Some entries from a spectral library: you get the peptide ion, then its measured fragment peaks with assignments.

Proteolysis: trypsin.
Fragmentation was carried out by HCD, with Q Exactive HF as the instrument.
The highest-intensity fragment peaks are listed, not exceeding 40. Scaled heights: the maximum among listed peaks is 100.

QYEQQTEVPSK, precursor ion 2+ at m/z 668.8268
101.071	12	a1
102.055	16	Imm-E
110.072	8	?
127.039	8	?
129.066	5	?
129.102	16	y1-18
130.087	10	y1-17
136.076	12	Imm-Y
145.050	5	?
147.113	19	y1
175.119	9	?
185.092	8	int(PS)
216.134	6	y2-18
234.145	20	y2
240.098	9	int(EQ-18)
246.124	9	?
247.108	30	?
257.125	5	int(QQ)
258.108	7	int(EQ)
264.134	25	a2
275.103	11	b2-17
292.129	8	b2
313.187	11	y3-18
331.198	100	y3
359.028	13	?
361.025	9	?
368.156	6	?
404.145	7	b3-17
421.171	8	b3
430.266	17	y4
605.253	14	?
659.278	5	b5-18
659.817	17	parent-18^2+
660.356	12	y6
743.299	6	?
788.413	5	y7
889.370	12	b7-18
916.471	6	y8
988.437	13	b8-18
1045.520	8	y9
Certainty: 99%

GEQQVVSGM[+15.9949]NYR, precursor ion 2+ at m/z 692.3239
101.071	64	Imm-Q
110.072	28	?
127.039	23	?
129.066	16	?
129.102	41	?
130.087	13	?
136.076	16	Imm-Y
145.050	21	?
146.093	13	?
147.113	16	?
159.077	30	a2
175.119	50	y1
187.071	54	b2
187.108	12	int(VS)
226.119	15	?
239.114	15	?
240.098	49	?
246.156	14	?
257.124	46	int(QQ)
302.061	18	?
315.130	43	b3
332.157	15	?
338.182	14	y2
339.166	31	?
443.188	30	b4
497.236	17	?
525.230	13	b5-17
542.257	21	b5
590.282	16	y10-18^2+
592.284	18	y5-64
656.285	24	y5
679.316	70	y6-64
743.314	88	y6
778.384	98	y7-64
806.381	13	?
842.382	100	y7
877.453	40	y8-64
941.451	43	y8
1005.509	25	y9-64
1069.510	16	y9
Certainty: 99%

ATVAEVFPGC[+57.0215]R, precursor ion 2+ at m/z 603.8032
101.071	13	?
102.055	16	Imm-E
110.072	53	?
115.087	17	?
116.071	12	?
120.081	63	Imm-F
127.039	13	?
129.103	42	?
130.087	21	?
136.076	62	?
143.118	32	int(VA-28)
145.097	18	a2
147.113	22	?
155.082	25	b2-18
171.113	30	int(VA)
173.092	38	b2
173.129	48	int(TV-28)
175.119	80	y1
187.108	13	?
187.144	24	?
197.129	15	?
201.087	21	int(AE)
201.124	36	int(TV)
215.139	15	?
254.150	86	b3-18
272.161	25	b3
300.155	30	int(VAE)
316.165	12	?
343.198	16	b4
454.229	15	b5-18
472.197	30	y4-17
489.224	100	y4
502.251	11	?
636.292	89	y5
643.863	17	?
644.364	20	?
735.360	71	y6
864.403	69	y7
935.440	88	y8
1034.508	16	y9
Certainty: 99%

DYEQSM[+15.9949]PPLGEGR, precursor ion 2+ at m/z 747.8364
101.071	22	Imm-Q
102.056	16	Imm-E
109.029	13	?
110.072	48	?
112.087	8	Imm-R-17
115.087	13	?
116.071	8	?
120.081	21	?
122.082	9	?
127.039	33	?
129.066	13	?
129.103	41	?
130.086	19	?
136.076	42	Imm-Y
143.118	12	int(LG-28)
145.050	24	?
147.077	9	?
147.113	17	?
159.092	9	?
171.113	8	int(LG)
173.129	12	?
175.119	51	y1
187.108	14	?
201.124	8	?
216.098	21	int(QS)
226.119	13	?
232.141	15	y2
240.098	17	int(EQ-18)
251.068	15	?
251.103	41	a2
258.108	13	int(EQ)
279.098	20	b2
302.059	8	?
408.140	10	b3
418.205	11	y4
628.341	13	y6
725.394	100	y7
872.429	10	y8
895.464	17	y9-64
959.460	16	y9
Certainty: 99%